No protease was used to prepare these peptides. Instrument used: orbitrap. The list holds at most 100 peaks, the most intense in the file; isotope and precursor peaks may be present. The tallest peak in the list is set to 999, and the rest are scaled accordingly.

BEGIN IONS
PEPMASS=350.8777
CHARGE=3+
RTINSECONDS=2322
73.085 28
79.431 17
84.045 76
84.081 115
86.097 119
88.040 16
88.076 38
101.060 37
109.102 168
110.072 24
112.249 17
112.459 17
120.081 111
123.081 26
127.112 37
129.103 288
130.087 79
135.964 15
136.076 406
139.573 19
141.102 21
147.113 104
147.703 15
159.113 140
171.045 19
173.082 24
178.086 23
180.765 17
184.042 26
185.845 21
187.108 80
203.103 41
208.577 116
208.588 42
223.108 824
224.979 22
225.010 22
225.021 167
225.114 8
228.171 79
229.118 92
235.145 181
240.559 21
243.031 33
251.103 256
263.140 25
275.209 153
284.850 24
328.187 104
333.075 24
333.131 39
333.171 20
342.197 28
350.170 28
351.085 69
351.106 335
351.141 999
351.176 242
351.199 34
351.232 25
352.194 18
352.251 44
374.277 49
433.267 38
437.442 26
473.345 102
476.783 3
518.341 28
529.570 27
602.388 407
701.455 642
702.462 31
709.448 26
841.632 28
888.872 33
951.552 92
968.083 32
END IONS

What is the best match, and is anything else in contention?
VSYVEVVKK
Conf.: 99%

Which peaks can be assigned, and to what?
y(1) 147.113, y(2) 275.209, y(3) 374.277, y(4) 473.345, y(5) 602.388, y(6) 701.455, y(8) 951.552, b(2) 187.108, y(1)-18 129.103, y(1)-17 130.087, a(2) 159.113, int. VEV 328.187, int. SYV 350.170, Imm-E-18 84.045, Imm-K-17 84.081, Imm-Y 136.076, y(6) isotope 702.462

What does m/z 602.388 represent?
It is y(5) at m/z 602.388: the last 5 residues (EVVKK), charge 1+.